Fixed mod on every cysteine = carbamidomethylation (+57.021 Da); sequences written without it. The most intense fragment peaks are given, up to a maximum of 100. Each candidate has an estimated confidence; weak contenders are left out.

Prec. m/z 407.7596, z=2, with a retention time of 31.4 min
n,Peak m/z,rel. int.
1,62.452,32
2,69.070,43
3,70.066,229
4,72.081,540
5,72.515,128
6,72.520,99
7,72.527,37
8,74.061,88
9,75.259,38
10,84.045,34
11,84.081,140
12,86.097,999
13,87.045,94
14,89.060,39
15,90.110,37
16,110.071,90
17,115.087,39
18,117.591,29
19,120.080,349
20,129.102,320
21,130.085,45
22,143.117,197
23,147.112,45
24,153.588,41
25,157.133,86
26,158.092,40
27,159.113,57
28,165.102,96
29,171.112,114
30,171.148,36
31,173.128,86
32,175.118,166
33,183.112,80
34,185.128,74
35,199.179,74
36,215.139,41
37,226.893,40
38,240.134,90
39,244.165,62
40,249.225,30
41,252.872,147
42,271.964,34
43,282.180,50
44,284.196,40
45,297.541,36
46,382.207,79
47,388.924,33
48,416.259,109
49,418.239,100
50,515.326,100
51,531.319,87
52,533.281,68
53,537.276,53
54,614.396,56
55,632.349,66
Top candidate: AVLLGSVR
Reliability: favoured, 65%
Could also be: VTVVGLAR (outside chance, 15%); something unlisted (outside chance, 20%)
Measured neutral mass: 813.505 Da
Annotated peaks under the best match:
86.097 immonium L/I
72.081 immonium V
143.117 a2
175.118 y1
171.112 b2
418.239 y4
531.319 y5
284.196 b3
158.092 y1-NH3

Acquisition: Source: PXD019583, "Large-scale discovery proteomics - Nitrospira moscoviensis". Organism of origin: Nitrospira moscoviensis. Recorded for this sample: run type: fraction series; strain: M-1; genome: NZ_CP011801.1; material: cells; medium: NOB mineral salts medium with nitrite; setting: membrane bioreactor, steady state; extract: soluble protein fraction, high pH reversed-phase fractionated; fraction: high pH fraction 5. Proteins were subjected to digestion with trypsin. These spectra were measured on Q Exactive.